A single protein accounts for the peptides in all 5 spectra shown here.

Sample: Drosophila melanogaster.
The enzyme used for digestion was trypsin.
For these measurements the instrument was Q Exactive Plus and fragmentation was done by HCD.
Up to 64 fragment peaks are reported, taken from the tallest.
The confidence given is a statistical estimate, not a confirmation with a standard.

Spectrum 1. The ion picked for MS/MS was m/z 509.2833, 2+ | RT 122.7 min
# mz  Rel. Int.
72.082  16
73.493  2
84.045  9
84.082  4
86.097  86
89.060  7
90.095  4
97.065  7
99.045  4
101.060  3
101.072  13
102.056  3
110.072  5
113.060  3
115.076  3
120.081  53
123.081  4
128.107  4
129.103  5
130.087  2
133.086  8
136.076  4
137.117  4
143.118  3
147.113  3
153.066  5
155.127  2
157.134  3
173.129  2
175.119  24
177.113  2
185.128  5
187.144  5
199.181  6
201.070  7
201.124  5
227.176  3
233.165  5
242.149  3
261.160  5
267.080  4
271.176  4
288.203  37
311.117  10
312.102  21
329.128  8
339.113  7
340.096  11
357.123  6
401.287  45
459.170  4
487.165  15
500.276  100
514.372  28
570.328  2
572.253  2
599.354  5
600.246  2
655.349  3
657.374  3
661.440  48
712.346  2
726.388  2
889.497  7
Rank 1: QC[Nethylmaleimide]FLILR
Confidence: 99%
Peak annotations:
175.119,y1
288.203,y2
401.287,y3
514.372,y4
661.440,y5
889.497,y6
357.123,b2
271.176,y2-17
339.113,b2-18
340.096,b2-17
487.165,b3-17
600.246,b4-17
712.346,b5-18
101.072,a1
329.128,a2
500.276,prec-18^2+
199.181,int LI-28
227.176,int LI
233.165,int FL-28
261.160,int FL
84.045,imm. Q-17
86.097,imm. L/I
120.081,imm. F

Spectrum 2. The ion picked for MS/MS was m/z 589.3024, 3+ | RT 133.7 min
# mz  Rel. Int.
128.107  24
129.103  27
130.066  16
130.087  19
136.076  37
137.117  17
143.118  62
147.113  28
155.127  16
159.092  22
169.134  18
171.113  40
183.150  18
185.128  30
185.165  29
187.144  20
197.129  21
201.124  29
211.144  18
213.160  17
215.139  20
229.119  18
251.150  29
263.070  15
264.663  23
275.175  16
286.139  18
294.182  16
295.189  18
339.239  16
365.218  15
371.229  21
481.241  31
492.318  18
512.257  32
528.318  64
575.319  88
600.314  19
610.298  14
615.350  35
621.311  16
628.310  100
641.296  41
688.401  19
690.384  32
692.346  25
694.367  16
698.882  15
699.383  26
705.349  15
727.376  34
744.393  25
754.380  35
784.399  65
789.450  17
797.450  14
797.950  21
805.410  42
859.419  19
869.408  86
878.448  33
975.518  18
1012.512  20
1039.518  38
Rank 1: HLTEFVGLDLEM[Oxidation]AFK
Confidence: 99%
Peak annotations:
147.113,y1
294.182,y2
365.218,y3
512.257,y4
641.296,y5
754.380,y6
869.408,y7
1039.518,y9
251.150,b2
481.241,b4
628.310,b5
727.376,b6
784.399,b7
1012.512,b9
129.103,y1-18
130.087,y1-17
690.384,y6-64
805.410,y7-64
975.518,y9-64
610.298,b5-18
600.314,a5
699.383,a6
286.139,int GLD

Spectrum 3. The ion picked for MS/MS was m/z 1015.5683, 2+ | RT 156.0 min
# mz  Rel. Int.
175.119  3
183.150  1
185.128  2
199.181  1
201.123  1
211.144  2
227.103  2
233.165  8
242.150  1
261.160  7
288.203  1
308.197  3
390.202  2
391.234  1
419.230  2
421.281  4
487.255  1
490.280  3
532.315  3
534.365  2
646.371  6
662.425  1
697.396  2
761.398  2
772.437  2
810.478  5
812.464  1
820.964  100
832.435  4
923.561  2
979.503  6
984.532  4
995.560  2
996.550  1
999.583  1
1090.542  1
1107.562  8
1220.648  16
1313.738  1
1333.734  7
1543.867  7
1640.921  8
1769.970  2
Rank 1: FLEPPLILQFADGVAMLR
Confidence: 99%
Peak annotations:
175.119,y1
288.203,y2
490.280,y4
646.371,y6
761.398,y7
832.435,y8
979.503,y9
1107.562,y10
1220.648,y11
1333.734,y12
1543.867,y14
772.437,y14^2+
1640.921,y15
820.964,y15^2+
1769.970,y16
261.160,b2
390.202,b3
487.255,b4
697.396,b6
810.478,b7
923.561,b8
1090.542,y10-17
233.165,a2
183.150,int PL-28
211.144,int PL
227.103,int EP
242.150,int LQ
308.197,int PPL
421.281,int PPLI
534.365,int PPLIL
662.425,int PPLILQ

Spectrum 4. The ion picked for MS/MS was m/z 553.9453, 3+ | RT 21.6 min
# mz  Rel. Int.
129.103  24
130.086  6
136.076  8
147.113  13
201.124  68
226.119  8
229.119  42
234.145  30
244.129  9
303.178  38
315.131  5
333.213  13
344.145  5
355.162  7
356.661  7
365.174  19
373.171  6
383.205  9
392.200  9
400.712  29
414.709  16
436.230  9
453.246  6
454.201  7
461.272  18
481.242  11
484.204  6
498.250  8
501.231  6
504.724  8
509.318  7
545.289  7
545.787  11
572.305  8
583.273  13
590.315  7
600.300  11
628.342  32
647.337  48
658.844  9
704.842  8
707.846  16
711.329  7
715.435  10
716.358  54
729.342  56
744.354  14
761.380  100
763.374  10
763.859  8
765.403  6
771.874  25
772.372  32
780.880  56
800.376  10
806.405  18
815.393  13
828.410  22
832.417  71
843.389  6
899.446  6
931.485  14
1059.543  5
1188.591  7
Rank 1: VEDKEQVANGEQVSK
Confidence: 99%
Peak annotations:
147.113,y1
234.145,y2
333.213,y3
461.272,y4
590.315,y5
647.337,y6
761.380,y7
832.417,y8
931.485,y9
1059.543,y10
1188.591,y11
658.844,y12^2+
716.358,y13^2+
780.880,y14^2+
229.119,b2
344.145,b3
729.342,b6
365.174,b6^2+
828.410,b7
414.709,b7^2+
899.446,b8
129.103,y1-18
130.086,y1-17
572.305,y5-18
744.354,y7-17
815.393,y8-17
707.846,y13-17^2+
771.874,y14-18^2+
772.372,y14-17^2+
583.273,b5-18
711.329,b6-18
356.661,b6-17^2+
704.842,b13-18^2+
201.124,a2
244.129,int DK
315.131,int GEQ
355.162,int EDK-18
373.171,int EDK
501.231,int DKEQ
Looks chimeric with: LTEHPIDQR [z=2] - y2 303.178, b4 481.242, y5 628.342, y6 765.403, b7 806.405

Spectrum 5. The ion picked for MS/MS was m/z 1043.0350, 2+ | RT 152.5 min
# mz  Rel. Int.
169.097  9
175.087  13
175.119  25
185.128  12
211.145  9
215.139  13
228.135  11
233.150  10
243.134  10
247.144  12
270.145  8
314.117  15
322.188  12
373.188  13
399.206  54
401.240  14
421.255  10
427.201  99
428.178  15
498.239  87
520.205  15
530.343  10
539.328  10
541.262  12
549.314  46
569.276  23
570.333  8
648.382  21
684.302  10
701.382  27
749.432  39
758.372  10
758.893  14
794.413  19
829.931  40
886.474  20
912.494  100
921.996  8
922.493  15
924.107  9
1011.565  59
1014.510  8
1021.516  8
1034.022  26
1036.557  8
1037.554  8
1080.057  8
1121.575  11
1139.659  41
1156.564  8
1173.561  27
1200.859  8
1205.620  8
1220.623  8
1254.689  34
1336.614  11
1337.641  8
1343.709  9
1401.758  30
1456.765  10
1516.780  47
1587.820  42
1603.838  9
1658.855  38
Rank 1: [Gln->pyro-Glu]-QMAIAADFDKVYTVGAVFR
Confidence: 99%
Peak annotations:
175.119,y1
322.188,y2
421.255,y3
549.314,y5
648.382,y6
749.432,y7
912.494,y8
1011.565,y9
1139.659,y10
570.333,y10^2+
1254.689,y11
1401.758,y12
701.382,y12^2+
1516.780,y13
758.893,y13^2+
1587.820,y14
794.413,y14^2+
1658.855,y15
829.931,y15^2+
886.474,y16^2+
921.996,y17^2+
314.117,b3
427.201,b4
498.239,b5
569.276,b6
684.302,b7
1173.561,b11
1336.614,b12
399.206,a4
1034.022,prec-18^2+
185.128,int AI
228.135,int VGA
247.144,int VF
922.493,y17^2+ isotope

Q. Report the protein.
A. Aspartate--tRNA ligase, cytoplasmic (AspRS, Q9XYM1).

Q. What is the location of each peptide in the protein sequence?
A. VEDKEQVANGEQVSK (2-16), QCFLILR (104-110), QMAIAADFDKVYTVGAVFR (285-303), HLTEFVGLDLEMAFK (312-326), FLEPPLILQFADGVAMLR (369-386).

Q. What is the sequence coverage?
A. 74 of the 531 residues, or 14%.